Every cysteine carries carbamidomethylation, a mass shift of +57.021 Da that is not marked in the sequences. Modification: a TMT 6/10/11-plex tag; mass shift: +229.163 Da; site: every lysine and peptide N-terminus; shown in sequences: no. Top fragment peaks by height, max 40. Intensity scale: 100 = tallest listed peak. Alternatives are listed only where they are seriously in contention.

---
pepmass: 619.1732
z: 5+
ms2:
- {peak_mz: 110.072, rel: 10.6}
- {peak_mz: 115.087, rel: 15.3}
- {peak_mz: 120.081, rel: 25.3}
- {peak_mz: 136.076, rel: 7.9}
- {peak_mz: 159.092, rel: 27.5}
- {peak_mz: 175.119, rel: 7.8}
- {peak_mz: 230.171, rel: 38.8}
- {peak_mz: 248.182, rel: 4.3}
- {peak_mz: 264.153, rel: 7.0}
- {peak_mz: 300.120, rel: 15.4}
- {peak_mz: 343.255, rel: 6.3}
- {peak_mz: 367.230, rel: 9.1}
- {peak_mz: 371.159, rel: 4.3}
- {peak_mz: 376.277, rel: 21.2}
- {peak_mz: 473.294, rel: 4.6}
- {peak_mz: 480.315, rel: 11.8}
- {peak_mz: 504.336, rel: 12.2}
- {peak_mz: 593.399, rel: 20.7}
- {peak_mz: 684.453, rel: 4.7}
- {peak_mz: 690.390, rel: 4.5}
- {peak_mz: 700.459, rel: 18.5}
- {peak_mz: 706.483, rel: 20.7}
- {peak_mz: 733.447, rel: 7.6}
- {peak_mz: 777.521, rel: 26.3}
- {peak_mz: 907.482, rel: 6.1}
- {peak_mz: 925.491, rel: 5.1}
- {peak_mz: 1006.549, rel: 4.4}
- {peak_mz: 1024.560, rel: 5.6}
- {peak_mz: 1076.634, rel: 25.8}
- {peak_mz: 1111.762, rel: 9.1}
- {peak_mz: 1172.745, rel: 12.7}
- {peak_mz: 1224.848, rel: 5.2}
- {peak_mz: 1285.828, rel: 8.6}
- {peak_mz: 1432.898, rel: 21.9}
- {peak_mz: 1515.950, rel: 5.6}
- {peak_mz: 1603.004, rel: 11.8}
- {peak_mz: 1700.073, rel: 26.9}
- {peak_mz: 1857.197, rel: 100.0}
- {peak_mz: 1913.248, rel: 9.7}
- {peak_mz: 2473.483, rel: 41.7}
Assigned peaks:
* 376.277 = y1
* 504.336 = y2
* 700.459 = y4
* 1172.745 = y6
* 1285.828 = y7
* 1432.898 = y8
* 1603.004 = y10
* 367.230 = b1
* 480.315 = b2
* 593.399 = b3
* 706.483 = b4
* 777.521 = b5
* 1076.634 = b8
* 300.120 = internal-PSD
* 371.159 = internal-APSD
* 473.294 = internal-KD
* 733.447 = internal-FIKD
* 110.072 = H immonium
* 120.081 = F immonium
* 159.092 = W immonium
* 230.171 = whole tag
Best match: HLLLAPSDVAGWGIFIKDPVQK
Probability: 99%
Mods: only the fixed ones
Error: +3.0 ppm
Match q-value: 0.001
Taxon: Homo sapiens

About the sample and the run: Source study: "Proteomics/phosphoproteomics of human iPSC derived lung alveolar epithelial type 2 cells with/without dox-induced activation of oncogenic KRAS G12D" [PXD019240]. The sample was sourced from Homo sapiens. Sample details: strain: iPSC line with NKX2-1 GFP and SFTPC tdTomato reporters; material: iPSC-derived alveolar epithelial type 2 cells; genotype: doxycycline-inducible KRAS G12D in AAVS1; extract: whole proteome; tmt mix: doxycycline vs vehicle. Proteolysis was carried out with trypsin. Data acquired on Q Exactive HF-X. The software merged each recognised isotope cluster into one peak at charge 1.